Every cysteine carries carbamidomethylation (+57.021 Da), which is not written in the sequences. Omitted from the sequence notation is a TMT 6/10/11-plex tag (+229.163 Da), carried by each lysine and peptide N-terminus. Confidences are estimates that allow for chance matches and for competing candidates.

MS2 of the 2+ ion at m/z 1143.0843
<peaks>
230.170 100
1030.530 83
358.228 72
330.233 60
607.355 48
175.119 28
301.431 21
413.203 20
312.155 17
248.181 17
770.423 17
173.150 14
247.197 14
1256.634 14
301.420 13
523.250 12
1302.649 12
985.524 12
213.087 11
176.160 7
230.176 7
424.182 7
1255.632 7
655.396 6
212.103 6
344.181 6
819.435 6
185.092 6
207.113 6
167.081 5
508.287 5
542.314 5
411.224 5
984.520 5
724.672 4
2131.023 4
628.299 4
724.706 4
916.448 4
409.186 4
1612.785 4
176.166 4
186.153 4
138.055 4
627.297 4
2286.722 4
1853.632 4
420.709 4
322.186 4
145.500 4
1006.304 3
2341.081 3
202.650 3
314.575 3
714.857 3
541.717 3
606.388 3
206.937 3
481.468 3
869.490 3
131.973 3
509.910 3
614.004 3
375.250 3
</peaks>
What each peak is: {"167.081": "int PS-H2O", "175.119": "y1+", "185.092": "int PS", "212.103": "int PN", "213.087": "int DP", "230.170": "cleaved tag", "312.155": "int PDV", "322.186": "y2+", "330.233": "a1+", "358.228": "b1+", "411.224": "int PDVV", "413.203": "int PSLD", "424.182": "int DPNP", "508.287": "y4+", "523.250": "int PNPDV", "542.314": "b3+", "607.355": "y5+", "627.297": "int PSLDVD", "655.396": "b4+", "770.423": "b5+", "819.435": "y7+", "869.490": "b6+", "916.448": "y8-NH3+", "984.520": "b7+", "1030.530": "y9+", "1255.632": "b10+"}
Possible peptides:
* QPSLDVDVGDPNPDVVSFR	99%
Modifications: only the fixed ones
Molecular formula: C97[13C]4H158N25[15N]O34
Calculated mass: 2284.1538 Da
Precursor error: +0.1 ppm
Explained intensity: 70%
Bond coverage: 12 of 18
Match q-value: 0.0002
From protein: Dual specificity calcium/calmodulin-dependent 3',5'-cyclic nucleotide phosphodiesterase 1B (Pde1b, Q01065)
Order taken from the database: P2-S3, V8-D10, P11-N12, P13-D14, V16-S17

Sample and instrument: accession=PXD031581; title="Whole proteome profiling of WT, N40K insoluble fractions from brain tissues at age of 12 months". Species of origin: Mus musculus. Sample details: run type: fraction series; material: hippocampus; time: 12 months of age; extract: RIPA-insoluble fraction (8 M urea, 2% SDS); tmt mix: wild type and N40K transgenic; fraction: 30. Enzymatic digestion was performed using trypsin. Note that the data were acquired on Q Exactive HF with HCD fragmentation.